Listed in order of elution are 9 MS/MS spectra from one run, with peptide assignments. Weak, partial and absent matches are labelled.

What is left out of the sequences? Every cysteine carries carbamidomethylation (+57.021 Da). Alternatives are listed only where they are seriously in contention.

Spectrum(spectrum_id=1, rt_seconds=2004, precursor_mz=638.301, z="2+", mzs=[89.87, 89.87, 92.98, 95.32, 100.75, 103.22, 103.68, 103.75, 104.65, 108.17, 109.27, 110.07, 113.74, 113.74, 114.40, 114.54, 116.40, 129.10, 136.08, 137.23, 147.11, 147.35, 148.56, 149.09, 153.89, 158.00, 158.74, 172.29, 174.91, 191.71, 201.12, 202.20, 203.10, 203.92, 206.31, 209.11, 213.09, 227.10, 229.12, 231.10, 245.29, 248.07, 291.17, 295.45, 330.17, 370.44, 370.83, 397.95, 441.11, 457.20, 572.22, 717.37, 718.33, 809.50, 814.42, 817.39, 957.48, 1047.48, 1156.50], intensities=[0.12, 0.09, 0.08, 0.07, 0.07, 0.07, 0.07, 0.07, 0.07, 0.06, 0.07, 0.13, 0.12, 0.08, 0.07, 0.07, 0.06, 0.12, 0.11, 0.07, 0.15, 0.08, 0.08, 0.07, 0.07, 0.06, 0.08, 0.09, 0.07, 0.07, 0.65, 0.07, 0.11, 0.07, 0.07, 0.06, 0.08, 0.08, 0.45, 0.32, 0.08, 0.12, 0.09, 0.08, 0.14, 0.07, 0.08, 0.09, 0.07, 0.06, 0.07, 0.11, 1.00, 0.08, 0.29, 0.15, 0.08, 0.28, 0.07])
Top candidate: VETEVPEETDK
Match confidence: 0.98
PTMs: none
Intensity explained: 41%
Cleavages seen: 5 of 10
Fragment assignments:
- 147.11: y1+
- 718.33: y6+
- 817.39: y7+
- 1047.48: y9+
- 229.12: b2+
- 330.17: b3+
- 129.10: y1-H2O+
- 201.12: a2+
- 457.20: int. PEET
- 572.22: int. PEETD

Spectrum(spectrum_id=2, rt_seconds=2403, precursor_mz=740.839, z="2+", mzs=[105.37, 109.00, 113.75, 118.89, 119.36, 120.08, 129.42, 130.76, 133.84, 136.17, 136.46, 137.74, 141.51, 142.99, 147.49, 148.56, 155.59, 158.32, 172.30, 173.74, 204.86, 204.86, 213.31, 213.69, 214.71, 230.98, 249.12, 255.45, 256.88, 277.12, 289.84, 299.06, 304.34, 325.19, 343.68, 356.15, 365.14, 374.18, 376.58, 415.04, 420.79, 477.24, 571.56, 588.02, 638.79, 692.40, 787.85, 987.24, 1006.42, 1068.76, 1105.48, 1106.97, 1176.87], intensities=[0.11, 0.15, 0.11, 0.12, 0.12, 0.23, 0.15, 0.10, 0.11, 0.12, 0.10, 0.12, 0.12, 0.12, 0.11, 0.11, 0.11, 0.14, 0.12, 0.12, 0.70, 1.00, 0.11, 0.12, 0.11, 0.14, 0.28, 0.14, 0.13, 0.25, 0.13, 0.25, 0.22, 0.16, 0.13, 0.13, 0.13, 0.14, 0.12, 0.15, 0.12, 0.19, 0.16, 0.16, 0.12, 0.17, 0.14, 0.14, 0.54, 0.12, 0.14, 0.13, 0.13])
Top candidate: EFVVNENGDQSSR
Match confidence: 0.90
PTMs: none
Intensity explained: 18%
Cleavages seen: 4 of 12
Fragment assignments:
- 477.24: y4+
- 1006.42: y9+
- 1105.48: y10+
- 277.12: b2+
- 249.12: a2+
- 120.08: F immonium

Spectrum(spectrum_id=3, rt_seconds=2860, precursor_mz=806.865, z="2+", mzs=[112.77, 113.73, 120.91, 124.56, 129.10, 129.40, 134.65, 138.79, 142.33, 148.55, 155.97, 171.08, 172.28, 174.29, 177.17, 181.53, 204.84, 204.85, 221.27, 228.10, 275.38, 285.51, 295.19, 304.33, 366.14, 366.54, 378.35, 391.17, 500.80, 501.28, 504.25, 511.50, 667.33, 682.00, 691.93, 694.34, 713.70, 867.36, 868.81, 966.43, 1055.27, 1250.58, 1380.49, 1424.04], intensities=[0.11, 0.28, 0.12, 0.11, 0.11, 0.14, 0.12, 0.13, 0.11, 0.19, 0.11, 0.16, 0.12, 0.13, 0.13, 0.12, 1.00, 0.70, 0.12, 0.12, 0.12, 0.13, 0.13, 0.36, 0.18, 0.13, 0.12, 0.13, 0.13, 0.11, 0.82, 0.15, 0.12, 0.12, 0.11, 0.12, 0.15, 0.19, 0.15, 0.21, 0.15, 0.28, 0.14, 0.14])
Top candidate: SSSTGGGLVDM(ox)TPEMK
Match confidence: 0.90
PTMs: oxidation on M11
Intensity explained: 19%
Cleavages seen: 4 of 15
Fragment assignments:
- 504.25: y4+
- 867.36: y7+
- 966.43: y8+
- 1250.58: y12+
- 129.10: y1-H2O+

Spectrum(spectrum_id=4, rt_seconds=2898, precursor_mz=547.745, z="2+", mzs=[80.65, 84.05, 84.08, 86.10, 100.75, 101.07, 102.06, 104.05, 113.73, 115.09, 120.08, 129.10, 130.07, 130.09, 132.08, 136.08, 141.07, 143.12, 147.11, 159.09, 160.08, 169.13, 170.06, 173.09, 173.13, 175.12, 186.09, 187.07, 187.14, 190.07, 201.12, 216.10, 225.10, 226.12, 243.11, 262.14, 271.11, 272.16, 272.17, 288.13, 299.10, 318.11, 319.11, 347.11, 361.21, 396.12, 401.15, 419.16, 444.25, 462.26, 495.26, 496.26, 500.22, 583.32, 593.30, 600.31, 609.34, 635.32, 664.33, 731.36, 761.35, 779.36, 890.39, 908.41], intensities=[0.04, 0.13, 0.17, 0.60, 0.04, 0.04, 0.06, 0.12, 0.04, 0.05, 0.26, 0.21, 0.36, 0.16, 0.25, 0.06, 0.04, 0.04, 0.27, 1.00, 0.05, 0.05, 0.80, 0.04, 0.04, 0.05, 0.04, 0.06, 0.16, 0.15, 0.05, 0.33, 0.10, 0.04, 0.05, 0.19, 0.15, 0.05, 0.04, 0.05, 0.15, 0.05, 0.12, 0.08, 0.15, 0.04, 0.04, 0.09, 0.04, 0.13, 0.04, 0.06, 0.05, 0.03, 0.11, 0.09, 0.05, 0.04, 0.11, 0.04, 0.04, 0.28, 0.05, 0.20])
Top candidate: WEDAMTVDK
Match confidence: 0.99
PTMs: none
Intensity explained: 42%
Cleavages seen: 8 of 8
Fragment assignments:
- 147.11: y1+
- 262.14: y2+
- 361.21: y3+
- 462.26: y4+
- 593.30: y5+
- 664.33: y6+
- 779.36: y7+
- 908.41: y8+
- 129.10: y1-H2O+
- 130.09: y1-NH3+
- 444.25: y4-H2O+
- 761.35: y7-H2O+
- 890.39: y8-H2O+
- 288.13: a2+
- 318.11: int. DAM
- 419.16: int. DAMT
- 84.05: E-H2O immonium
- 84.08: K-NH3 immonium
- 102.06: E immonium
- 104.05: M immonium
- 159.09: W immonium

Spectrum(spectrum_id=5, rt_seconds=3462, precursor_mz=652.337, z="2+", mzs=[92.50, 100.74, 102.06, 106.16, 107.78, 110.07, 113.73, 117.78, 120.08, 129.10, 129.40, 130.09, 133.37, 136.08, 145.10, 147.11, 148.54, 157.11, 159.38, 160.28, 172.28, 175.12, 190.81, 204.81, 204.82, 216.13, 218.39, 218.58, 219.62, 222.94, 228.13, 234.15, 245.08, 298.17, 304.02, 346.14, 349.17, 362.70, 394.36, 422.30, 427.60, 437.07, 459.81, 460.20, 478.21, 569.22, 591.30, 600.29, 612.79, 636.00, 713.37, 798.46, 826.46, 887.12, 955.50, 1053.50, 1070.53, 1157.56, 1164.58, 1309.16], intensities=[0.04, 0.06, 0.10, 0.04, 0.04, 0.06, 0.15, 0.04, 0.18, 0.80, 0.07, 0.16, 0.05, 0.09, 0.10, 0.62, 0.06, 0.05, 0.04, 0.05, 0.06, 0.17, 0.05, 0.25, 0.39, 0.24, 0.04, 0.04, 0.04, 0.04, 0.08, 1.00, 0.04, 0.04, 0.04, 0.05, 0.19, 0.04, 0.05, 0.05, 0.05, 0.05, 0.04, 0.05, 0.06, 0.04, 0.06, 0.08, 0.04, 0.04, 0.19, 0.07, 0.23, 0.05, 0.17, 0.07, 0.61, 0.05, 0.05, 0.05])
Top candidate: RWEQLLEDSK
Match confidence: 0.99
PTMs: none
Intensity explained: 62%
Cleavages seen: 6 of 9
Fragment assignments:
- 147.11: y1+
- 234.15: y2+
- 349.17: y3+
- 478.21: y4+
- 591.30: y5+
- 600.29: b4+
- 713.37: b5+
- 826.46: b6+
- 955.50: b7+
- 1070.53: b8+
- 1157.56: b9+
- 129.10: y1-H2O+
- 130.09: y1-NH3+
- 216.13: y2-H2O+
- 460.20: y4-H2O+
- 1053.50: b8-NH3+
- 798.46: a6+
- 245.08: int. ED
- 102.06: E immonium

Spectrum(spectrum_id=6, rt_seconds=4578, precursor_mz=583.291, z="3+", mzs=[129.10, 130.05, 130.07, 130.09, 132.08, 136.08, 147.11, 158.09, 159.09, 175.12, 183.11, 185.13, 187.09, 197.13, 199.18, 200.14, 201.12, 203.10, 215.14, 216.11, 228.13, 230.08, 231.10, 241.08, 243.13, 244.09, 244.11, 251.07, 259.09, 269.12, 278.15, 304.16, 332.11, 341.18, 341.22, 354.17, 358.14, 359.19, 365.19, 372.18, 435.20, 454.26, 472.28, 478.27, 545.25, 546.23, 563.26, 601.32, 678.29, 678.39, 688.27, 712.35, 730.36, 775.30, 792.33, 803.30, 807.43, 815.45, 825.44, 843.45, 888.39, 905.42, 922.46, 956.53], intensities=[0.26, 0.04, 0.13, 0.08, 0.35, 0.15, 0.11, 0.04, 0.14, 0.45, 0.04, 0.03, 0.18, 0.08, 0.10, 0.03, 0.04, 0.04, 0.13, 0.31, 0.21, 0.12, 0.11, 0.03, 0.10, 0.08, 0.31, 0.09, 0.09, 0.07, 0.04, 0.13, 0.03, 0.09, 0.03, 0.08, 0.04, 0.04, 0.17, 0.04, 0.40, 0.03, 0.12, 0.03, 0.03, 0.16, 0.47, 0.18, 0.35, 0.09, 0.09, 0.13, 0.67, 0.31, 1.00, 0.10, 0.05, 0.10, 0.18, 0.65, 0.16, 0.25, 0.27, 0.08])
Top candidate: KTELEELLNDQMER
Match confidence: 0.99
PTMs: none
Intensity explained: 68%
Cleavages seen: 11 of 13
Fragment assignments:
- 175.12: y1+
- 304.16: y2+
- 435.20: y3+
- 563.26: y4+
- 678.29: y5+
- 792.33: y6+
- 905.42: y7+
- 359.19: b3+
- 472.28: b4+
- 601.32: b5+
- 730.36: b6+
- 843.45: b7+
- 956.53: b8+
- 158.09: y1-NH3+
- 545.25: y4-H2O+
- 546.23: y4-NH3+
- 775.30: y6-NH3+
- 888.39: y7-NH3+
- 341.18: b3-H2O+
- 454.26: b4-H2O+
- 712.35: b6-H2O+
- 825.44: b7-H2O+
- 815.45: a7+
- 200.14: int. LN-CO
- 203.10: int. TE-CO
- 215.14: int. EL-CO
- 228.13: int. LN
- 230.08: int. ND
- 231.10: int. TE
- 241.08: int. EE-H2O
- 243.13: int. EL
- 244.09: int. DQ
- 259.09: int. EE
- 341.22: int. LLN
- 354.17: int. ELE-H2O
- 358.14: int. NDQ
- 372.18: int. ELE

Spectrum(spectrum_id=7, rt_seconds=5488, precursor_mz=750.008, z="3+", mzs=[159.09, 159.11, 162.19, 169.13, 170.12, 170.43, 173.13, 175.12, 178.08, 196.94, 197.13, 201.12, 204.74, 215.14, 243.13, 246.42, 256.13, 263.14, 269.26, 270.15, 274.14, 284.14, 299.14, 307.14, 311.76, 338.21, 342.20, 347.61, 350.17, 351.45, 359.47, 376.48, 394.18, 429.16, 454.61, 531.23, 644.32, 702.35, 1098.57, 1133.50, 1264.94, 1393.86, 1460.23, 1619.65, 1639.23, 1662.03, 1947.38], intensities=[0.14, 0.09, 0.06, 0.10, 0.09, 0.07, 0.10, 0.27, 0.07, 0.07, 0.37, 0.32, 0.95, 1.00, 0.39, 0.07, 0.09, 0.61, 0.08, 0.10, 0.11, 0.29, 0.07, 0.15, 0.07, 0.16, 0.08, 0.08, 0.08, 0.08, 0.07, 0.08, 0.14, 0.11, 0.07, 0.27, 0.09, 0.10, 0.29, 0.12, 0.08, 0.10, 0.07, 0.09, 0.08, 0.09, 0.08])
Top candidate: EILSSVYYCMEQTLHSCK
Match confidence: 0.90
PTMs: only the fixed ones
Intensity explained: 33%
Cleavages seen: 7 of 17
Fragment assignments:
- 307.14: y2+
- 394.18: y3+
- 531.23: y4+
- 644.32: y5+
- 1133.50: y9+
- 1619.65: y12+
- 243.13: b2+
- 338.21: b3-H2O+
- 215.14: a2+
- 256.13: int. SSV-H2O
- 274.14: int. SSV
- 350.17: int. SVY

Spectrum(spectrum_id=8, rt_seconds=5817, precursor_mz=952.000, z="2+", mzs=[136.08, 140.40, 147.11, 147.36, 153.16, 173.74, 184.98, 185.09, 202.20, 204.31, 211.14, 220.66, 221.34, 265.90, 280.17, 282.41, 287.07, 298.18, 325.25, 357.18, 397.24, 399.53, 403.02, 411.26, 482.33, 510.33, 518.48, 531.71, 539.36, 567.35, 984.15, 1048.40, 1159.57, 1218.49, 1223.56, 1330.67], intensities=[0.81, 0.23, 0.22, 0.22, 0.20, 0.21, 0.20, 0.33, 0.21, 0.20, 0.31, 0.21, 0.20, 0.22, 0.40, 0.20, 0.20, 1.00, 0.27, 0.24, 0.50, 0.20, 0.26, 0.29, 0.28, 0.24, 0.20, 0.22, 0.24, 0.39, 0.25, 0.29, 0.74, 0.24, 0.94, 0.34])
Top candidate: LPSLVGLPDSLDMM(ox)LTGK
Match confidence: 0.45
Not ruled out: LPSLVGLPDSLDM(ox)MLTGK (0.45)
Same sequence; the site is what is uncertain.
Fragment assignments (best match):
- 147.11: y1+
- 1223.56: y11+
- 211.14: b2+
- 298.18: b3+
- 411.26: b4+
- 510.33: b5+
- 567.35: b6+
- 1159.57: y11-CH4SO+
- 280.17: b3-H2O+
- 482.33: a5+
- 539.36: a6+
- 397.24: int. PSLV

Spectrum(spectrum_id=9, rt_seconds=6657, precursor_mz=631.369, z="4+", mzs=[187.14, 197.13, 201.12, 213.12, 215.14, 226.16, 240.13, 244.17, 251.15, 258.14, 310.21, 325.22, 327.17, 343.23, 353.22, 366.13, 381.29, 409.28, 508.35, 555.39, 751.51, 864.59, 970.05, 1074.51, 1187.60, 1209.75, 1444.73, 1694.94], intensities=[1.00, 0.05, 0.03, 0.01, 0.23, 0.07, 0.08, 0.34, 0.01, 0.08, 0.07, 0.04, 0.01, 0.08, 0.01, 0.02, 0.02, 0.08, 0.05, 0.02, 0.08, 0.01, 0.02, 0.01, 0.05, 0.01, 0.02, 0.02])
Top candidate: TILGSISDYIIHHAHIPVLVVPK
Match confidence: 0.90
PTMs: none
Intensity explained: 93%
Cleavages seen: 7 of 22
Fragment assignments:
- 244.17: y2+
- 343.23: y3+
- 555.39: y5+
- 751.51: y7+
- 864.59: y8+
- 1209.75: y11+
- 215.14: b2+
- 226.16: y2-H2O+
- 325.22: y3-H2O+
- 197.13: b2-H2O+
- 310.21: b3-H2O+
- 187.14: a2+
- 201.12: int. SI
- 240.13: int. LGS-H2O
- 251.15: int. IH
- 258.14: int. LGS
- 366.13: int. SDY
- 409.28: int. PVLV
- 508.35: int. PVLVV

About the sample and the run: Protein digestion was performed with trypsin. Data acquired on Q Exactive.